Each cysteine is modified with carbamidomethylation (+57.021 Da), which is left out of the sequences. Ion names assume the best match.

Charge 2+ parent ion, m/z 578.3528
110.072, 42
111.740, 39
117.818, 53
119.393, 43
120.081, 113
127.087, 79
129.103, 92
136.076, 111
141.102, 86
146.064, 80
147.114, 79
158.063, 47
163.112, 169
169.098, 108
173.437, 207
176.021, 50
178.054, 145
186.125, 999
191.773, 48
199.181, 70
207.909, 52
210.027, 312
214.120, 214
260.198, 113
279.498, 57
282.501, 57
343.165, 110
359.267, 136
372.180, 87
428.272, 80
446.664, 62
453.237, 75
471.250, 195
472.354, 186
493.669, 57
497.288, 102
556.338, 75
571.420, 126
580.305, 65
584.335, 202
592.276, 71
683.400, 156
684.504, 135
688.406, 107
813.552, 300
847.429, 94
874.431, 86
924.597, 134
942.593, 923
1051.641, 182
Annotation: 147.114 y(1) +K | 260.198 y(2) +L | 359.267 y(3) +V | 472.354 y(4) +I | 571.420 y(5) +V | 684.504 y(6) +L | 813.552 y(7) +E | 942.593 y(8) +E | 214.120 b(2) +NV | 343.165 b(3) +E | 129.103 y(1)-H2O | 924.597 y(8)-H2O | 186.125 a(2) | 372.180 int. EEL | 471.250 int. VEEL
Candidate peptides:
1. NVEELVIVLK (prob. 99%)
PTMs: none
Chemical formula: C53H94N12O16
Precursor mass error: -0.0 ppm
Protein match: Coatomer subunit beta (COPB1, P53618)
Residues: 352-361
Organism: Homo sapiens
Measured neutral mass: 1154.691 Da

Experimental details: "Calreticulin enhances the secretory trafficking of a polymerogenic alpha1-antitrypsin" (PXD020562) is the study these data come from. The sample was prepared from Homo sapiens. The sample: strain: Huh7.5; material: hepatoma cells; treatment: transfected with eYFP-ATZ; extract: GFP-Trap pull-down of eYFP-ATZ. Digestion of the proteins employed trypsin. Fragmentation method: HCD.